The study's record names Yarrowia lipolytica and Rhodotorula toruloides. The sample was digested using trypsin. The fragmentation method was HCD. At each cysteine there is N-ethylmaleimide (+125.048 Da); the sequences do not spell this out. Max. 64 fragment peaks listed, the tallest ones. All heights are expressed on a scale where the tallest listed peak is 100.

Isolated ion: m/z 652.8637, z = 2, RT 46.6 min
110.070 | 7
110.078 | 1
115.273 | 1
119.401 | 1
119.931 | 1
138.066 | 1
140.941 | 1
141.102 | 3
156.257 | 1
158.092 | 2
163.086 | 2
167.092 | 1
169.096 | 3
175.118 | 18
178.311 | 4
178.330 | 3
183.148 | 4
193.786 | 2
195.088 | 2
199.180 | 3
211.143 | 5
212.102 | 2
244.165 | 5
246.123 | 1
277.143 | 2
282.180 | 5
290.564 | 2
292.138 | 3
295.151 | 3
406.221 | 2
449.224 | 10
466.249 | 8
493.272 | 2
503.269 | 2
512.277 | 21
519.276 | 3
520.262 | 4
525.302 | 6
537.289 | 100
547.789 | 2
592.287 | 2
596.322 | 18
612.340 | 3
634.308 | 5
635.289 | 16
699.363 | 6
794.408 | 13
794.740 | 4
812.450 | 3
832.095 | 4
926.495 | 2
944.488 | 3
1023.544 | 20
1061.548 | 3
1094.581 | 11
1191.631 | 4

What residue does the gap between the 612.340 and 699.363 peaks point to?
The observed gap, 87.023, agrees with the residue mass of serine (S), 87.032.

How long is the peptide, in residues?
A total of 13 residues.

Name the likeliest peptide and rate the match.
IPAPNLSSPPSPK
P(correct): 99%

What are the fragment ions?
ion	m/z
y(2)	244.165
y(5)	525.302
y(6)	612.340
y(7)	699.363
y(8)	812.450
y(9)	926.495
y(10)	1023.544
y(10)^2	512.277
y(11)	1094.581
y(11)^2	547.789
y(12)	1191.631
y(12)^2	596.322
b(2)	211.143
b(3)	282.180
b(5)	493.272
b(11)	1061.548
y(10)-H2O^2	503.269
a(2)	183.148

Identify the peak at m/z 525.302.
mz=525.302; ion=y(5); description=the last 5 residues (PPSPK), charge 1+

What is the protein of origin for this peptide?
Myosin 5 (FGENESH: predicted gene_17.57, A0A0K3CQS6, Rhodotorula toruloides), residues 1322 to 1334 (shared; other genes: 2).

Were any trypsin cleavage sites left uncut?
It has none.